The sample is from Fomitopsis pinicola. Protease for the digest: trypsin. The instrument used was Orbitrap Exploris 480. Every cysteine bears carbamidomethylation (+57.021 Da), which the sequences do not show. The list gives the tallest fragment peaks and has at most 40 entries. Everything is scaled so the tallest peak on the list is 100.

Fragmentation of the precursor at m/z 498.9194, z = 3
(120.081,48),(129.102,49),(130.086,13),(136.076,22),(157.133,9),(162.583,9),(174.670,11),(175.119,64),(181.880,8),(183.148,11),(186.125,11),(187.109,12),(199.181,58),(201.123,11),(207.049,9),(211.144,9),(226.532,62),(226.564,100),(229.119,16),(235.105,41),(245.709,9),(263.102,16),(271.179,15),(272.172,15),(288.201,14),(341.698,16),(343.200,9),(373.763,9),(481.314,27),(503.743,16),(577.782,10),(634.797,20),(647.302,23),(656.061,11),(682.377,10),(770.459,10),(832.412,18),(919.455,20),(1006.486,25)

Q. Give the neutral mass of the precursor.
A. Mass (neutral) 1493.736 Da, computed as (m/z − 1.00728) × 3.

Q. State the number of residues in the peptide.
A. Number of residues: 13.

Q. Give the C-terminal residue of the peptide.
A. R, that is, arginine.

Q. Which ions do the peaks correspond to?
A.
| m/z | ion |
|---|---|
| 175.119 | y1+ +R |
| 288.201 | y2+ +L |
| 647.302 | y5+ +DDE |
| 832.412 | y7+ +GK |
| 919.455 | y8+ +S |
| 1006.486 | y9+ +S |
| 503.743 | y9++ |
| 634.797 | y11++ +DF |
| 271.179 | y2-NH3+ |
| 199.181 | a2+ |
| 120.081 | immonium F |

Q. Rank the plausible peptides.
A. LIDFSSGKDDELR (0.99)